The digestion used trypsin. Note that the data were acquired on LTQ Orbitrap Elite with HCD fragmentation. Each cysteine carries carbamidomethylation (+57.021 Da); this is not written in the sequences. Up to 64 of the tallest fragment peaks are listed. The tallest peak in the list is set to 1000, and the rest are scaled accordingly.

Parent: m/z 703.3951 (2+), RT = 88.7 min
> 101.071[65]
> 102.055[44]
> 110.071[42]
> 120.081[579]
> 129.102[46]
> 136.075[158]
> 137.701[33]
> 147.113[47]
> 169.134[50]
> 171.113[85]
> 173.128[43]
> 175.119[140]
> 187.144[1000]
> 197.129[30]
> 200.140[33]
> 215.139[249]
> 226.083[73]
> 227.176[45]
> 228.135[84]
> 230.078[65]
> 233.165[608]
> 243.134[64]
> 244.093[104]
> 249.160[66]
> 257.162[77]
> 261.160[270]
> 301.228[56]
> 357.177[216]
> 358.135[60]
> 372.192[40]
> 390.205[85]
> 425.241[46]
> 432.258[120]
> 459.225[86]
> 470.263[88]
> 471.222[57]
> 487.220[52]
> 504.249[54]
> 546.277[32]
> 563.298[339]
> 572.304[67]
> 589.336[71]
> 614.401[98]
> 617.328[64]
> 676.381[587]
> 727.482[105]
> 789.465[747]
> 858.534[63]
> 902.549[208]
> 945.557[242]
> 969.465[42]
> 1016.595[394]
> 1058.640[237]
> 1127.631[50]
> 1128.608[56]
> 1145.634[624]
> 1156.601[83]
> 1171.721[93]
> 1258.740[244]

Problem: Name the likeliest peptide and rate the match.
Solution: FLENLLIMSAVR
ID confidence: 99%

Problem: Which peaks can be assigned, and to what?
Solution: imm. E at 102.06, imm. F at 120.08, AV internal at 171.11, y1 at 175.12, NL-CO internal at 200.14, LE-CO internal at 215.14, EN-H2O internal at 226.08, LL internal at 227.18, NL internal at 228.14, a2 at 233.17, LE internal at 243.13, EN internal at 244.09, y2-NH3 at 257.16, b2 at 261.16, LEN internal at 357.18, b3-H2O at 372.19, b3 at 390.21, y4 at 432.26, LENL internal at 470.26, b4-NH3 at 487.22, b4 at 504.25, y5-NH3 at 546.28, y5 at 563.30, a5 at 589.34, b5 at 617.33, y6 at 676.38, y7 at 789.47, y8 at 902.55, y9 at 1016.60, y10-H2O at 1127.63, y10-NH3 at 1128.61, y10 at 1145.63

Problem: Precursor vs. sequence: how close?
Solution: The calculated m/z is 703.3972, so the error is -3.0 ppm.

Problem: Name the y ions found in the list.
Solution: y1, y4, y5, y6, y7, y8, y9 and y10.

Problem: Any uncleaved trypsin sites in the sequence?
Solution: Zero missed sites.